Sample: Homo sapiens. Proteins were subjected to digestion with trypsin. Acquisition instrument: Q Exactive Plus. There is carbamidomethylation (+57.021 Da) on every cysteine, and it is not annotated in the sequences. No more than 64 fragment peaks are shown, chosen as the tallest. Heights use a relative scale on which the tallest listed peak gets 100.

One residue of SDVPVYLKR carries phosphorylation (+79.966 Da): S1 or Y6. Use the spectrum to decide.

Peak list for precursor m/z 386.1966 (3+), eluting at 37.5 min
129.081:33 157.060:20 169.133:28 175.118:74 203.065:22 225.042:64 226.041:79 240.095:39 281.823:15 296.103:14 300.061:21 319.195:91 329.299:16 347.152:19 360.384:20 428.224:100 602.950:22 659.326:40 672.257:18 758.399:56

Modified at Y6: SDVPVY(ph)LKR. y6²⁺ at 428.224, y4 at 659.326 and y5 at 758.399 can be matched with the modification on Y6, but not with it on S1.

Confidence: 0.99
Fragment assignments:
y1 175.118
b2 203.065
y6²⁺ 428.224
y4 659.326
y5 758.399